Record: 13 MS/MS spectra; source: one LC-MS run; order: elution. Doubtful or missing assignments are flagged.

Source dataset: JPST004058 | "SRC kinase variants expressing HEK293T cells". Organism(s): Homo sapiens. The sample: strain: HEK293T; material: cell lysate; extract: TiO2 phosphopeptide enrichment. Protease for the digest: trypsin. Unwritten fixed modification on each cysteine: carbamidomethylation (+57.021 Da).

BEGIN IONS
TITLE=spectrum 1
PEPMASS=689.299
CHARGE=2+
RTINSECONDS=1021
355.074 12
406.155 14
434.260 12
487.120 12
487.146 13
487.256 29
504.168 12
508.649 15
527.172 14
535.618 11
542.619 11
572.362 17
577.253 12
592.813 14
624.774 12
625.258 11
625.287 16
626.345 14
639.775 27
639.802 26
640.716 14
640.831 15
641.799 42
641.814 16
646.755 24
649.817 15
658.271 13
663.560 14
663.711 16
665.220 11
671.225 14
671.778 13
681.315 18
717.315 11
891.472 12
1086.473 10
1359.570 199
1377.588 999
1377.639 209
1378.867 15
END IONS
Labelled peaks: b2-18 at 355.074, b3 at 487.120, y4 at 487.256, y9^2+ at 624.774, y7 at 891.472, precursor at 1377.588
Leading candidate: EY[+79.9663]NFTRPNEK [high]
Explained intensity: 54%
Organism: Homo sapiens
Measured neutral mass: 1376.583 Da

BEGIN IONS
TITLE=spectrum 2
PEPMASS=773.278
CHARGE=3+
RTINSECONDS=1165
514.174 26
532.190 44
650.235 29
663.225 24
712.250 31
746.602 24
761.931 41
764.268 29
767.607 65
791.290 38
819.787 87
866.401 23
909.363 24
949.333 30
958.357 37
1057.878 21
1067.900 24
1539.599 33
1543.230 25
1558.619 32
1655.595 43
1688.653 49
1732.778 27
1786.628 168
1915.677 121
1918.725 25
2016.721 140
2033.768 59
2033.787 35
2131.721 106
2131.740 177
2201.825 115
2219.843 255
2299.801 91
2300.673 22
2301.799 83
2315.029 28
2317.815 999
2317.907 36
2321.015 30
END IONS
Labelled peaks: b5-18 at 514.174, b5 at 532.190, b6 at 663.225, y12^2+ at 764.268, precursor-17^3+ at 767.607, b7 at 791.290, y13-17^2+ at 819.787, y15-98^2+ at 909.363, b16^2+ at 949.333, y15^2+ at 958.357, y17-17^2+ at 1057.878, y13 at 1655.595, y14-98 at 1688.653, y14 at 1786.628, y15 at 1915.677, y16-98 at 1918.725, y16 at 2016.721, y17-98 at 2033.768, y17 at 2131.740, precursor at 2317.815
Leading candidate: GEDTEMQNDSFHSDS[+79.9663]HMDR [low] or GEDTEMQNDSFHS[+79.9663]DSHMDR [very low] or GEDTEMQNDS[+79.9663]FHSDSHMDR [very low]
These differ only in where the modification sits.
Organism: Homo sapiens
Measured neutral mass: 2316.812 Da

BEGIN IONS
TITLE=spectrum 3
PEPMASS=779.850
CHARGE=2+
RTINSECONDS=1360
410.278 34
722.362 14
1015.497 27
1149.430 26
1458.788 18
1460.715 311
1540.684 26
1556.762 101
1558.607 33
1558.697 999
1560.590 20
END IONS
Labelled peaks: b4 at 410.278, b9-98 at 1015.497, y9 at 1149.430, precursor at 1558.697
Leading candidate: APLKPY[+79.9663]PVS[+79.9663]PSDK [low] or APLKPY[+79.9663]PVSPS[+79.9663]DK [very low]
These differ only in where the modification sits.
Measured neutral mass: 1557.685 Da

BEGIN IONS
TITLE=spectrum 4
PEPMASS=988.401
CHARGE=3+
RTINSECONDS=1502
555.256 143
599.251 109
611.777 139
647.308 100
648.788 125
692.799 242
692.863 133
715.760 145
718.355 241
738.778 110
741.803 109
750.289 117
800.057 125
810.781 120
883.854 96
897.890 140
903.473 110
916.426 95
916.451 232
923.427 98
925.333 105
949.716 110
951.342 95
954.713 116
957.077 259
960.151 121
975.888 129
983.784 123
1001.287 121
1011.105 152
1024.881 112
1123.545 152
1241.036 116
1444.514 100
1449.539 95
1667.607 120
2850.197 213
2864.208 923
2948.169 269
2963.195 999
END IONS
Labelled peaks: y10^2+ at 599.251, b12-98^2+ at 611.777, y5 at 647.308, y11^2+ at 648.788, y6 at 718.355, b14-98^2+ at 741.803, b16^2+ at 883.854, y8 at 916.451, b13 at 1449.539, b15 at 1667.607, precursor at 2963.195
Leading candidate: AETEEAAHS[+79.9663]VSQEMSVNS[+79.9663]PTAQESQR [very low] or AET[+79.9663]EEAAHSVSQEMSVNS[+79.9663]PTAQESQR [very low] or AETEEAAHSVS[+79.9663]QEMSVNS[+79.9663]PTAQESQR [very low]
These differ only in where the modification sits.
Organism: Homo sapiens
Measured neutral mass: 2962.181 Da

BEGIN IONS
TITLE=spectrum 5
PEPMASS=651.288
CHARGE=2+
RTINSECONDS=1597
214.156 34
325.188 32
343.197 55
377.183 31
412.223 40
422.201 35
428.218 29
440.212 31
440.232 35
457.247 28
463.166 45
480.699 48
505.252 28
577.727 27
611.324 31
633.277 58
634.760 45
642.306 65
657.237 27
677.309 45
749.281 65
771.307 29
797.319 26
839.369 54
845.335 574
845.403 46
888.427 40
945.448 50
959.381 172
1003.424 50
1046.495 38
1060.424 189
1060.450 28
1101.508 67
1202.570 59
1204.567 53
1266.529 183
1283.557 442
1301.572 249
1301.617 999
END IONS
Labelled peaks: a2 at 214.156, b3-18 at 325.188, b3 at 343.197, b4-17 at 440.212, b4 at 457.247, y4 at 505.252, b6 at 797.319, y6 at 845.335, y7 at 959.381, y8 at 1060.424, precursor at 1301.572
Leading candidate: QLTNPY[+79.9663]GSWR [high]
Explained intensity: 34%
Organism: Homo sapiens
Measured neutral mass: 1300.561 Da

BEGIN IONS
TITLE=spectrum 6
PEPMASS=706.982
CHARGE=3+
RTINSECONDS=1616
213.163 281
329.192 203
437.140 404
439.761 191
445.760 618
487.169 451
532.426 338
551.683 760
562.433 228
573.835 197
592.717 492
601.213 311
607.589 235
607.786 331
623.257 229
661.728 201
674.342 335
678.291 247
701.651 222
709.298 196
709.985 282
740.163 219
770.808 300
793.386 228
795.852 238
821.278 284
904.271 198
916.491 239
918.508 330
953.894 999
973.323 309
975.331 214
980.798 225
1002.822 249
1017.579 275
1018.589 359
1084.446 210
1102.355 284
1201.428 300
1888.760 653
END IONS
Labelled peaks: b2 at 213.163, y3 at 329.192, y7^2+ at 487.169, y8^2+ at 551.683, y9-17^2+ at 592.717, y9^2+ at 601.213, b8 at 918.508, y15^2+ at 953.894, y7 at 973.323, b9 at 1017.579, y8 at 1102.355, y9 at 1201.428, y15-18 at 1888.760
Leading candidate: IVETHQPIVETY[+79.9663]Y[+79.9663]GPGR [high]
Explained intensity: 44%
Organism: Homo sapiens
Measured neutral mass: 2117.924 Da

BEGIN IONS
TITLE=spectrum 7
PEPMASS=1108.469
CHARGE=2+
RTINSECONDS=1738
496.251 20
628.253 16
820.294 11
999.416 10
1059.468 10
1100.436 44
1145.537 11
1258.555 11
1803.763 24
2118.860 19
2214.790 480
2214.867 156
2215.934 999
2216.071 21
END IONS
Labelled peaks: y4 at 496.251, b6 at 628.253, y18-18^2+ at 999.416, precursor-98^2+ at 1059.468, y16 at 1803.763, precursor at 2215.934
Leading candidate: AEDPSQPDSAGY[+79.9663]TALHYASR [very low] or AEDPSQPDS[+79.9663]AGYTALHYASR [very low] or AEDPSQPDSAGYT[+79.9663]ALHYASR [very low]
These differ only in where the modification sits.
Measured neutral mass: 2214.923 Da

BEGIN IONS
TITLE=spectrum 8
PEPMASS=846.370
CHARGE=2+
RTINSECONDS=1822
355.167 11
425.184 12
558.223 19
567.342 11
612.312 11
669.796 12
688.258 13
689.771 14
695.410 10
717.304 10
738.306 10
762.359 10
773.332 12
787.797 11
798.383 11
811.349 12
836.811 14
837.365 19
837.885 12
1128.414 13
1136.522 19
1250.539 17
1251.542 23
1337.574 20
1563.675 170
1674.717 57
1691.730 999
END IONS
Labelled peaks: b4 at 355.167, b8-18 at 738.306, y13-18^2+ at 773.332, precursor-18^2+ at 837.365, y10 at 1250.539, y10 13C at 1251.542, y11 at 1337.574, y13 at 1563.675, precursor at 1691.730
Leading candidate: AGPESDAQY[+79.9663]QFTGIK [low]
Measured neutral mass: 1690.725 Da

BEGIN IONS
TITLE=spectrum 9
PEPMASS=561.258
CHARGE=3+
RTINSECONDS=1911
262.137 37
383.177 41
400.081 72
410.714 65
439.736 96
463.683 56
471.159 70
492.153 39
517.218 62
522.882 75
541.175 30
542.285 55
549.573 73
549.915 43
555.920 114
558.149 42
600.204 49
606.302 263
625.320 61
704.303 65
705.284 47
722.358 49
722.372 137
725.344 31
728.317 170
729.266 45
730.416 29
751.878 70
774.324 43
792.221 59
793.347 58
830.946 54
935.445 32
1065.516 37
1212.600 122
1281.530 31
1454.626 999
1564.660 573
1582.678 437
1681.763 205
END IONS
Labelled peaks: y7^2+ at 439.736, b3 at 471.159, b4 at 600.204, y10^2+ at 606.302, y5 at 625.320, y6 at 722.372, y9-17 at 1065.516, y11 at 1454.626, y12-18 at 1564.660, y12 at 1582.678, precursor at 1681.763
Leading candidate: VQY[+79.9663]EGFRPGMYVR [very high]
Explained intensity: 63%
Organism: Homo sapiens
Measured neutral mass: 1680.752 Da

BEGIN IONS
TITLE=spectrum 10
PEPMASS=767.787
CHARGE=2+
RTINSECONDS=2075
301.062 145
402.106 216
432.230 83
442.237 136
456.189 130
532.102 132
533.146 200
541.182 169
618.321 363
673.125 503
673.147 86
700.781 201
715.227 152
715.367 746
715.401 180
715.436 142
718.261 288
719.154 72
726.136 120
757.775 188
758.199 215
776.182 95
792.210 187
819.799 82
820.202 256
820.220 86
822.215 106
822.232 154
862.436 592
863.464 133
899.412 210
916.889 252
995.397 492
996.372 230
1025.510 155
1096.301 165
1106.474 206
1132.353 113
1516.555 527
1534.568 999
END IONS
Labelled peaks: b2 at 301.062, a3 at 402.106, y4-18 at 442.237, y6 at 618.321, b4 at 673.125, y7 at 715.367, a5 at 792.210, b5 at 820.202, y8 at 862.436, b9 at 1132.353, precursor at 1534.568
Leading candidate: Y[+79.9663]GEY[+79.9663]FPGTGDLR [high]
Explained intensity: 45%
Measured neutral mass: 1533.559 Da

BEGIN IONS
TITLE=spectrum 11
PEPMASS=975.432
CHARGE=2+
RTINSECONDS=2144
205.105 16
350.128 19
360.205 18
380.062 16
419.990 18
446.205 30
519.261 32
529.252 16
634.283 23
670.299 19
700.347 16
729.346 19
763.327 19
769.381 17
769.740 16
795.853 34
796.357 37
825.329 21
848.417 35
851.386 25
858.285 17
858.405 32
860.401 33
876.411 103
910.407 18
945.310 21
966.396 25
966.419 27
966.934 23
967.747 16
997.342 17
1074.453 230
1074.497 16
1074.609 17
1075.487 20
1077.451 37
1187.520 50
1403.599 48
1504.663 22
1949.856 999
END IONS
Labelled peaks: b5 at 446.205, b7 at 634.283, b8 at 763.327, a9 at 848.417, b9-18 at 858.405, b9 at 876.411, precursor-18^2+ at 966.419, y8 at 1074.453, y9 at 1187.520, y11 at 1403.599, y12 at 1504.663, precursor at 1949.856
Leading candidate: MTGGVTSELPETEY[+79.9663]SLR [high]
Explained intensity: 73%
Organism: Homo sapiens
Measured neutral mass: 1948.849 Da

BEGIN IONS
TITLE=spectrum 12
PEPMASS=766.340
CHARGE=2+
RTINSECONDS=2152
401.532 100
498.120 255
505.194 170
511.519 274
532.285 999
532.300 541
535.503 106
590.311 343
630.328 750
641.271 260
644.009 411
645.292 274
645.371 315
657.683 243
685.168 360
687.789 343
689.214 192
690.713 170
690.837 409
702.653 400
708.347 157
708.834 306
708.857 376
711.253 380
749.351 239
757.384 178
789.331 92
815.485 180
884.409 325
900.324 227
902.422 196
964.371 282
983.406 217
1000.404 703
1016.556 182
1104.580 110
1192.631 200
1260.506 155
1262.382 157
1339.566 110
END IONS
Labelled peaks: b5-18 at 498.120, b6-98 at 505.194, y4 at 532.285, y13-98^2+ at 630.328, y5 at 645.371, b10-98 at 789.331, y7 at 815.485, b11-98 at 902.422, b11 at 1000.404, y10 at 1016.556, b13 at 1260.506, b14-18 at 1339.566
Leading candidate: SSSSS[+79.9663]SGGGLLPYPR [low] or SSSS[+79.9663]SSGGGLLPYPR [very low] or SSS[+79.9663]SSSGGGLLPYPR [very low]
These differ only in where the modification sits.
Organism: Homo sapiens
Measured neutral mass: 1530.665 Da

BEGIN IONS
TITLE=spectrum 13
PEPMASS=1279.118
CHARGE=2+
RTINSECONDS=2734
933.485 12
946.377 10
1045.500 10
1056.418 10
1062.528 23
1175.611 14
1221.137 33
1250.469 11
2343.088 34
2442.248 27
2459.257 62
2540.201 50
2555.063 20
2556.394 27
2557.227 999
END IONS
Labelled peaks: y8 at 933.485, y9-17 at 1045.500, b9 at 1056.418, y9 at 1062.528, y10 at 1175.611, y20 at 2343.088, precursor at 2557.227
Leading candidate: LTQTSS[+79.9663]TEQLNVLETETEVLNK [very low] or LTQTS[+79.9663]STEQLNVLETETEVLNK [very low] or LTQT[+79.9663]SSTEQLNVLETETEVLNK [very low] or LTQTSST[+79.9663]EQLNVLETETEVLNK [very low]
These differ only in where the modification sits.
Measured neutral mass: 2556.221 Da